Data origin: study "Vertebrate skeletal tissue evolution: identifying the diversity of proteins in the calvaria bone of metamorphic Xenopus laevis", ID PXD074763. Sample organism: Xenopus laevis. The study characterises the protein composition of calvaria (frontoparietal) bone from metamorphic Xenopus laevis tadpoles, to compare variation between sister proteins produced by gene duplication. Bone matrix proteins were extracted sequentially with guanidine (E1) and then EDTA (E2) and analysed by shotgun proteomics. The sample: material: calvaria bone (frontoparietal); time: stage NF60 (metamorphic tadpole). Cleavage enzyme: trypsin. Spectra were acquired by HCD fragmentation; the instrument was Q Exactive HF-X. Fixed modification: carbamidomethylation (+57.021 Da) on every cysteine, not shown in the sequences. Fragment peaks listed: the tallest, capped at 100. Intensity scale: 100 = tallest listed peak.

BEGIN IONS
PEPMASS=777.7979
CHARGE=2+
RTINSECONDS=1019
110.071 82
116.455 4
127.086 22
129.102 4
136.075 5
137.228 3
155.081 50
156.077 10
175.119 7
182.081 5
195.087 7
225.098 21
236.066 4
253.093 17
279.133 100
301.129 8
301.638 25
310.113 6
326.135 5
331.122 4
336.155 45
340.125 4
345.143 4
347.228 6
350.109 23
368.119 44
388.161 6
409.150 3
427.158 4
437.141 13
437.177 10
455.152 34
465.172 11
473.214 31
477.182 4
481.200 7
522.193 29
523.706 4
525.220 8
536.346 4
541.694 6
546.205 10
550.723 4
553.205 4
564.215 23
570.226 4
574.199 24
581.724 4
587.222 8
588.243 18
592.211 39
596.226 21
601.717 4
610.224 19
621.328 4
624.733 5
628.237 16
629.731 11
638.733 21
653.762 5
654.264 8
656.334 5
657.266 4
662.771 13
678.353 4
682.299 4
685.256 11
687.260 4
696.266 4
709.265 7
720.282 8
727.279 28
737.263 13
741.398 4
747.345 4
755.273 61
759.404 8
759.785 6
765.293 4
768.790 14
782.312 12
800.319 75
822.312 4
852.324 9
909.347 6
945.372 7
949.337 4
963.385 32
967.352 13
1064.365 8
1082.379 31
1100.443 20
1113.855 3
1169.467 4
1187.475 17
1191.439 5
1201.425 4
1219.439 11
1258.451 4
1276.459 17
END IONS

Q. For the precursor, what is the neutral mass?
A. 1553.581 Da, found by subtracting 1.00728 from the m/z and multiplying the difference by 2.

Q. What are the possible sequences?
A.
- DDHSHYPDDHGPY (very high)

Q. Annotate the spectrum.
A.
182.081	y1+
279.133	y2+
336.155	y3+
473.214	y4+
588.243	y5+
800.319	y7+
963.385	y8+
1100.443	y9+
550.723	y9++
1187.475	y10+
662.771	y11++
720.282	y12++
368.119	b3+
455.152	b4+
592.211	b5+
755.273	b6+
852.324	b7+
967.352	b8+
1082.379	b9+
541.694	b9++
1219.439	b10+
610.224	b10++
1276.459	b11+
638.733	b11++
687.260	b12++
570.226	y5-H2O+
685.256	y6-H2O+
782.312	y7-H2O+
945.372	y8-H2O+
1169.467	y10-H2O+
653.762	y11-H2O++
350.109	b3-H2O+
437.141	b4-H2O+
574.199	b5-H2O+
737.263	b6-H2O+
949.337	b8-H2O+
1064.365	b9-H2O+
1201.425	b10-H2O+
1258.451	b11-H2O+
629.731	b11-H2O++
340.125	a3+
427.158	a4+
564.215	a5+
727.279	a6+
1191.439	a10+
768.790	precursor-H2O++
127.086	int GP-CO
155.081	int GP
195.087	int HG
225.098	int HS
253.093	int DH
301.129	int HY
310.113	int DHG
388.161	int SHY
465.172	int PDDH
477.182	int DHSH
522.193	int PDDHG
525.220	int HSHY
110.071	immonium H
136.075	immonium Y

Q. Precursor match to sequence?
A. The error is +0.3 ppm relative to the theoretical m/z of 777.7977.